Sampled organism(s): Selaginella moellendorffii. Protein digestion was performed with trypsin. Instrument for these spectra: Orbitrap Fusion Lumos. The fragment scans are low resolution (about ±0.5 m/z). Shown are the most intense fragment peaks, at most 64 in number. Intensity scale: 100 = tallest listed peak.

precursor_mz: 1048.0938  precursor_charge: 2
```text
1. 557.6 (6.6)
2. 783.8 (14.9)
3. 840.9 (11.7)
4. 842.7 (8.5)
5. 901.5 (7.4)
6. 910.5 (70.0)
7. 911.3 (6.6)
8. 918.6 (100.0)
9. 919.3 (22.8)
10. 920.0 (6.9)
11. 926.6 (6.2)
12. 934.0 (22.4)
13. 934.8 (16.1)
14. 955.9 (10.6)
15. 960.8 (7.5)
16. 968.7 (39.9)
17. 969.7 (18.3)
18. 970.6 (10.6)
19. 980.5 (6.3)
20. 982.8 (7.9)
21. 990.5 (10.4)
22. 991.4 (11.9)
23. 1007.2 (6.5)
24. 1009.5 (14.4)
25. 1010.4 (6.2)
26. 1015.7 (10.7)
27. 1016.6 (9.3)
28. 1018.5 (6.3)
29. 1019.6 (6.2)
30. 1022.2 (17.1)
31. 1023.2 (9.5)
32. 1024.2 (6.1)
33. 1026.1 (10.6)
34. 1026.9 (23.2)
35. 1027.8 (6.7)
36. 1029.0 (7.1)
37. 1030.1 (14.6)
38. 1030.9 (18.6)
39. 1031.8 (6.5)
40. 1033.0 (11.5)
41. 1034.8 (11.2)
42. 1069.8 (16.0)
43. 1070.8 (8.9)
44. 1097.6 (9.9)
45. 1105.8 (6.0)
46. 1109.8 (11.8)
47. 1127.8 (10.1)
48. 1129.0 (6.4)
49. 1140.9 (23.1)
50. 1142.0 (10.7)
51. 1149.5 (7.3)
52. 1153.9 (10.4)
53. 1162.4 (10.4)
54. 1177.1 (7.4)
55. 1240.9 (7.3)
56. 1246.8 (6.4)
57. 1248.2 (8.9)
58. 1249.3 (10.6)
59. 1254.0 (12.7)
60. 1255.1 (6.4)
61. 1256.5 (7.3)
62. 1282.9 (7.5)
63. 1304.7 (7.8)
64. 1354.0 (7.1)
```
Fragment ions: y5 (557.6) | b7 (842.7) | y17++ (910.5) | b8 (955.9) | y9 (968.7) | y9 isotope (969.7) | b9 (1026.9) | b9 isotope (1027.8) | y10 (1069.8) | y10 isotope (1070.8) | b10-H2O (1109.8) | b10 (1127.8) | b10 isotope (1129.0) | y11 (1140.9) | y11 isotope (1142.0) | y12 (1254.0) | y12 isotope (1255.1)
Possible identities:
#1 IYPQLQVIATPNAEPILSK, 0.90
Modifications: none
Formula: C97H159N23O28
Calculated monoisotopic mass: 2094.1725 Da
Backbone bonds with an ion: 6 of 18
Residues the ladder does not order: I1-Y2, P3-V7, P11-E14, P15-K19